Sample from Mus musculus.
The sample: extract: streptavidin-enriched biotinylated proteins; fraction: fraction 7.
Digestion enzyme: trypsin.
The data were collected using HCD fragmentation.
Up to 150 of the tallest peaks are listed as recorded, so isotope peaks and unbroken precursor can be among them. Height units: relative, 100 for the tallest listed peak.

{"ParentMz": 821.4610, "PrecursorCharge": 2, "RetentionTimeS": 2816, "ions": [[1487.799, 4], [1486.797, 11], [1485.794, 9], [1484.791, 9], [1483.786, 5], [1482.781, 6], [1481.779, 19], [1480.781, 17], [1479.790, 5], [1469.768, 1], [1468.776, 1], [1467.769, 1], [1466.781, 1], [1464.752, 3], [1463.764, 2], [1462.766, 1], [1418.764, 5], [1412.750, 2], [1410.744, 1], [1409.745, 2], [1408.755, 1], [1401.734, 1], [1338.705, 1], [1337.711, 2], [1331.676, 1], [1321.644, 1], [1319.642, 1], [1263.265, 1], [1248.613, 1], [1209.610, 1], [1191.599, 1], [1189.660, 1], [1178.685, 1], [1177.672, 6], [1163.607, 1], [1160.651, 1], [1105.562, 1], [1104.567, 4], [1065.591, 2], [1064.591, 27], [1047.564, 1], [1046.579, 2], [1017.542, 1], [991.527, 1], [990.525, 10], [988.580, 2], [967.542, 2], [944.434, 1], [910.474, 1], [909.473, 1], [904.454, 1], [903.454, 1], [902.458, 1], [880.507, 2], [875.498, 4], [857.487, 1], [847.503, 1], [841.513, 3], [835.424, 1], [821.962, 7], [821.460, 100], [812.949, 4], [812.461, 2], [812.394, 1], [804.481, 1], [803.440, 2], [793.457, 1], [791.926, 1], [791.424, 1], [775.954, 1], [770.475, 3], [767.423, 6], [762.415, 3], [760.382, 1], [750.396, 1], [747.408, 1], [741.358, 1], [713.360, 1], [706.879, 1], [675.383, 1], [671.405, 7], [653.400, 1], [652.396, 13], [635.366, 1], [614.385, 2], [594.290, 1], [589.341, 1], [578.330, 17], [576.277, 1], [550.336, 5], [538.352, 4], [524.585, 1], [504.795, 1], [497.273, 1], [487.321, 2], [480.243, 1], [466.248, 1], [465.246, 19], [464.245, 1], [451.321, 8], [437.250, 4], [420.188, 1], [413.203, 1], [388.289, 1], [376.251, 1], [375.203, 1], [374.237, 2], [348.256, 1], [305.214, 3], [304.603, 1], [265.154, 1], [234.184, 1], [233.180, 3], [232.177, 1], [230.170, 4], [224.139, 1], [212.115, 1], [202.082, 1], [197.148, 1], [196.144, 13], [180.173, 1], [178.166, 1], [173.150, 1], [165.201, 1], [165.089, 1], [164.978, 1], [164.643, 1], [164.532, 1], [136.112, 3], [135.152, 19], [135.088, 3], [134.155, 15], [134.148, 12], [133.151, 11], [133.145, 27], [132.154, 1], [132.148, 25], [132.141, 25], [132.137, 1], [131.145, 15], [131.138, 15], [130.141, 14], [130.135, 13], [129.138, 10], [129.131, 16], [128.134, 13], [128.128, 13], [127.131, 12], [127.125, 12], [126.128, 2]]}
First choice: (tmtpro)-C(cam)LPSLDNSK(tmtpro)
Est. probability: 0.99
PTMs: a TMTpro tag on the N-terminus, carbamidomethylation on C1 and a TMTpro tag on K9
Theoretical neutral mass: 1640.9053 Da
Mass error: +1.3 ppm
Bonds covered: 8 of 8
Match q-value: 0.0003
Protein: Arginyl-tRNA--protein transferase 1 (Ate1, Q9Z2A5)
Taxon: Mus musculus
Neutral mass: 1640.907 Da
Cleavage: one end was not made by the enzyme
Residues the ladder does not order: none
Assignments: 451.321 (y1), 538.352 (y2), 652.396 (y3), 767.423 (y4), 880.507 (y5), 967.542 (y6), 1064.591 (y7), 1177.672 (y8), 589.341 (y8^2), 465.246 (b1), 578.330 (b2), 675.383 (b3), 762.415 (b4), 875.498 (b5), 990.525 (b6), 1104.567 (b7), 1191.599 (b8), 635.366 (y3-NH3), 750.396 (y4-NH3), 1046.579 (y7-H2O), 1047.564 (y7-NH3), 1160.651 (y8-NH3), 857.487 (b5-H2O), 437.250 (a1), 550.336 (a2), 847.503 (a5), 1163.607 (a8), 812.461 (p-H2O^2), 812.949 (p-NH3^2), 821.460 (p^2), 202.082 (NS internal), 413.203 (PSLD internal), 305.214 (tag ion), 126.128 (reporter ion), 127.125 (reporter ion), 127.131 (reporter ion), 128.128 (reporter ion), 128.134 (reporter ion), 129.131 (reporter ion), 129.138 (reporter ion), 130.135 (reporter ion), 130.141 (reporter ion), 131.138 (reporter ion), 131.145 (reporter ion), 132.137 (reporter ion), 132.141 (reporter ion), 132.148 (reporter ion), 132.154 (reporter ion), 133.145 (reporter ion), 133.151 (reporter ion), 134.148 (reporter ion), 134.155 (reporter ion), 135.152 (reporter ion), 466.248 (b1 iso1), 653.400 (y3 iso1), 821.962 (p^2 iso1), 991.527 (b6 iso1), 1065.591 (y7 iso1), 1105.562 (b7 iso1), 1178.685 (y8 iso1)